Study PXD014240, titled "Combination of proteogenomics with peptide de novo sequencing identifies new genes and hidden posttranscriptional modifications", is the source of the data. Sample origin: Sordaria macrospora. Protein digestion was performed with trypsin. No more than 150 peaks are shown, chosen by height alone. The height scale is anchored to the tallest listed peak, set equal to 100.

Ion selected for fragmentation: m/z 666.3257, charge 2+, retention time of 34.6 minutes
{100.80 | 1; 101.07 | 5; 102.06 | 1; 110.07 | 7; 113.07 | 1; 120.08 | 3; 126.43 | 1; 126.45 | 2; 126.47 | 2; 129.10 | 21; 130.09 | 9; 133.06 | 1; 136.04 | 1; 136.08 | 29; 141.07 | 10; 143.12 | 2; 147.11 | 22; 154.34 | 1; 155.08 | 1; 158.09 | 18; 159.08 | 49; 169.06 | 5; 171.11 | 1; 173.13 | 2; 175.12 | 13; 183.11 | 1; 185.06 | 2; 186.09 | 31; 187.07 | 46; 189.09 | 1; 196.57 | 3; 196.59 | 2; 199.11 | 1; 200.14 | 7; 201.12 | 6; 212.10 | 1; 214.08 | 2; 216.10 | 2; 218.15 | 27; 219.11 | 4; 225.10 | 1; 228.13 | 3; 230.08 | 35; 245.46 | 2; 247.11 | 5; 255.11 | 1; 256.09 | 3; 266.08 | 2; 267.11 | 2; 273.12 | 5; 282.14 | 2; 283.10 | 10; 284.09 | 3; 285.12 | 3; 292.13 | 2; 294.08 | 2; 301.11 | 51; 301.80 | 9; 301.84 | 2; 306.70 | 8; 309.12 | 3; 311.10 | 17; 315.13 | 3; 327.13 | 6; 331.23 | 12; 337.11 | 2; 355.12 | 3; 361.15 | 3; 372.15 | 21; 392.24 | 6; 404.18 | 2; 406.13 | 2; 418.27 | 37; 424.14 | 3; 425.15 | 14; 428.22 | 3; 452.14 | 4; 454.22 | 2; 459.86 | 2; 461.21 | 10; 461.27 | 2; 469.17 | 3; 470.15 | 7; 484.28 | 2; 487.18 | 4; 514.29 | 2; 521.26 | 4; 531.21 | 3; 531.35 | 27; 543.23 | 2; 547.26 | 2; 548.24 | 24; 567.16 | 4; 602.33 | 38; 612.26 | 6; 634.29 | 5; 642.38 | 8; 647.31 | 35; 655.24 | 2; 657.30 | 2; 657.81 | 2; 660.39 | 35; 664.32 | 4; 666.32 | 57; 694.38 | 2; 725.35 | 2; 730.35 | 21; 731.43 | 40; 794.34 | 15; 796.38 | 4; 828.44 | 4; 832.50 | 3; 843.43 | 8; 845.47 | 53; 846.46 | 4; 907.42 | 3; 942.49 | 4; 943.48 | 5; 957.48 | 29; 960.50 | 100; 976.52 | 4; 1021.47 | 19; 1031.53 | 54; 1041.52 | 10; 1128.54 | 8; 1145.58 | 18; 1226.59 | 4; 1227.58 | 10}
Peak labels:
147.11 → y1 +K
218.15 → y2 +A
331.23 → y3 +L
418.27 → y4 +S
531.35 → y5 +L
660.39 → y6 +E
731.43 → y7 +A
845.47 → y8 +N
960.50 → y9 +D
1031.53 → y10 +A
1145.58 → y11 +N
187.07 → b2 +DA
301.11 → b3 +N
372.15 → b4 +A
487.18 → b5 +D
129.10 → y1-H2O
130.09 → y1-NH3
200.14 → y2-H2O
201.12 → y2-NH3
642.38 → y6-H2O
828.44 → y8-NH3
942.49 → y9-H2O
943.48 → y9-NH3
1128.54 → y11-NH3
169.06 → b2-H2O
283.10 → b3-H2O
284.09 → b3-NH3
355.12 → b4-NH3
469.17 → b5-H2O
470.15 → b5-NH3
655.24 → b7-NH3
159.08 → a2
273.12 → a3
657.81 → p-NH3++
158.09 → AN-CO internal
186.09 → AN internal
315.13 → NAE internal
428.22 → NAEL internal
102.06 → imm E
Leading candidate: DANADNAELSLAK (99%)
Modified residues: none; Theoretical neutral mass: 1330.6365 Da; Mass error: +0.3 ppm; Matched intensity: 56%; Bond coverage: 11 of 12; Protein: AP-2 complex subunit alpha (SMACR_09495, A0A8S8ZK12); Protein's organism: Sordaria macrospora